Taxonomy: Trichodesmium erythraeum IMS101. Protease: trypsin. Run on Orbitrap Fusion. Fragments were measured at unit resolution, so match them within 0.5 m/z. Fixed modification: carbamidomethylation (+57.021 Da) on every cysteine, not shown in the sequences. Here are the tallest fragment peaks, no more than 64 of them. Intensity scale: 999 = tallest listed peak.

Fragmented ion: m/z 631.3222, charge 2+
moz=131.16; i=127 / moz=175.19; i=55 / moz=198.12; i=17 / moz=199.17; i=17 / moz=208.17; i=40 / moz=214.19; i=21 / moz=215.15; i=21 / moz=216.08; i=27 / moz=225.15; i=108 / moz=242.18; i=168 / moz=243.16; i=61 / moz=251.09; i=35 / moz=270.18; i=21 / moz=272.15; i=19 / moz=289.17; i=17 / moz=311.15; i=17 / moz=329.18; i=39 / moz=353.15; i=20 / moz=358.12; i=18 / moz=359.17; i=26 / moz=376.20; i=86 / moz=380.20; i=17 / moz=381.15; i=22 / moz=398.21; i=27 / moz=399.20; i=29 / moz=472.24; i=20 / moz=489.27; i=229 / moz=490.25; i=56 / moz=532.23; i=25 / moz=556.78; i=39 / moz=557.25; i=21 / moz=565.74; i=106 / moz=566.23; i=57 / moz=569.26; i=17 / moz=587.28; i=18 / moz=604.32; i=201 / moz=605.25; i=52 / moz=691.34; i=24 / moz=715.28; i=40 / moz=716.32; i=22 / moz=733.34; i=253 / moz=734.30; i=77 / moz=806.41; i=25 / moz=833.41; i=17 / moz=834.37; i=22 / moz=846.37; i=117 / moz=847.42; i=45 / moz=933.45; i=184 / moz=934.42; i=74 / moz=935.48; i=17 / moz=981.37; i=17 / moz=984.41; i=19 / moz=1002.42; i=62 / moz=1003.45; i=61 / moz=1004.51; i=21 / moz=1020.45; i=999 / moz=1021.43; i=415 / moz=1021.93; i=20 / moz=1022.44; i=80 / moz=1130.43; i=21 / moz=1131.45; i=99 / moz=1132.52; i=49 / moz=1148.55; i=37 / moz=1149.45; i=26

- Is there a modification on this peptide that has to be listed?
  The answer is no.

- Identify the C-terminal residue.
  That is arginine (R).

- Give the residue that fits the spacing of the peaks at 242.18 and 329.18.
  The spacing comes out at 87.00. That corresponds to serine (S), residue mass 87.03.

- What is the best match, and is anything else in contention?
  IQSSLEDISNR
Conf.: secure, 99%

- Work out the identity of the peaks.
  175.19 y1 | 214.19 a2 | 225.15 b2-NH3 | 242.18 b2 | 289.17 y2 | 311.15 b3-H2O | 329.18 b3 | 359.17 y3-NH3 | 376.20 y3 | 398.21 b4-H2O | 399.20 b4-NH3 | 472.24 y4-NH3 | 489.27 y4 | 490.25 y4 M+1 | 565.74 y10-H2O²⁺ | 604.32 y5 | 605.25 y5 M+1 | 715.28 y6-H2O | 733.34 y6 | 734.30 y6 M+1 | 846.37 y7 | 847.42 y7 M+1 | 933.45 y8 | 934.42 y8 M+1 | 1002.42 y9-H2O | 1020.45 y9 | 1021.43 y9 M+1 | 1131.45 y10-NH3 | 1132.52 y10-NH3 M+1 | 1148.55 y10 | 1149.45 y10 M+1

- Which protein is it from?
  peptidylprolyl isomerase (Tery_1312, Q116D7), residues 76 to 86.

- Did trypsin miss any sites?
  Zero.

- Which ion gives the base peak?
  m/z 1020.45 represents y9, namely the last 9 residues (SSLEDISNR), charge 1+.

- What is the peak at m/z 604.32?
  m/z 604.32, ion y5, the last 5 residues (DISNR), charge 1+.